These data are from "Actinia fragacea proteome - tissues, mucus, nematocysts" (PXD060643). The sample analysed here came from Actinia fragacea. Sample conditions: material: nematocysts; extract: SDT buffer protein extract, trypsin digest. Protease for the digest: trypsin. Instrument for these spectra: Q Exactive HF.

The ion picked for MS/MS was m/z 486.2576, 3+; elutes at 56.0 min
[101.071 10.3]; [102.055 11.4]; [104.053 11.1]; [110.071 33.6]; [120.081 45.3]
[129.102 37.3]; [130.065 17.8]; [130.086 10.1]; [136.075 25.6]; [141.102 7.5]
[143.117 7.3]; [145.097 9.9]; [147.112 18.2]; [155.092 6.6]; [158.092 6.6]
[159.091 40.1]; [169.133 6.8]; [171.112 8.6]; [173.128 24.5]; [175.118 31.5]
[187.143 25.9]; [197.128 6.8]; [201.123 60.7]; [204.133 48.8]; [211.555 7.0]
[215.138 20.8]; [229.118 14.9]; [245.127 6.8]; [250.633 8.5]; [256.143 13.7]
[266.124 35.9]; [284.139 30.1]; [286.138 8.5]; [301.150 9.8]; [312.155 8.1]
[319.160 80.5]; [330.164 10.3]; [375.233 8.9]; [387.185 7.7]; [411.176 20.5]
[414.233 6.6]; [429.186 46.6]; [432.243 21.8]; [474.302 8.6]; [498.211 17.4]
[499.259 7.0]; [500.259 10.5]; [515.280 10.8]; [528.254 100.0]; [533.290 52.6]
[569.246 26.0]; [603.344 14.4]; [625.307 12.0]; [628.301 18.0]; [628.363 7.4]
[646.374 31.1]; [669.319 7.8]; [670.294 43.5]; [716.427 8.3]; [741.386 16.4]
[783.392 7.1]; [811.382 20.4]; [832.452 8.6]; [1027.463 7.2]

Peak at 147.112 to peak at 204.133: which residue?
That is a gap of 57.021, so it matches glycine (G) (residue mass 57.021).

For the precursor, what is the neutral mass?
Mass (neutral) 1455.751 Da, computed as (m/z − 1.00728) × 3.

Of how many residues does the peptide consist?
The peptide has 12 residues.

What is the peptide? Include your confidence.
HQYVPWITLN(deam)GK
Reliability: 99%

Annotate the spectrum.
ion	m/z
b4	528.25
y3	319.16
int LN(deam)-CO	201.12
y5	533.29
y2	204.13
b3	429.19
immonium W	159.09
y1-H2O	129.10
b2	266.12
immonium H	110.07
y6	646.37
int PW	284.14
int IT-CO	187.14
immonium Y	136.08
y4	432.24
int IT	215.14
b3-H2O	411.18
b6	811.38
y1	147.11
int LN(deam)	229.12
int PW-CO	256.14
b5	625.31
y5-H2O	515.28
a4	500.26
immonium Q	101.07
int TLN(deam)	330.16
y1-NH3	130.09
y3-H2O	301.15
y7	832.45
int LN(deam)G	286.14
int TLN(deam)-H2O	312.16
int TLN(deam)G	387.19
y6-H2O	628.36
a6	783.39
int VP	197.13
int VP-CO	169.13
y4-H2O	414.23

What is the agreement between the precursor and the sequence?
m/z (calc) = 486.2576; error = -0.1 ppm.

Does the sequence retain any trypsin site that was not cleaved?
Zero missed sites.

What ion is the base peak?
m/z: 528.254 | Ion: b4 | Description: the first 4 residues (HQYV), charge 1+

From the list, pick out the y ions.
y1, y2, y3, y4, y5, y6 and y7.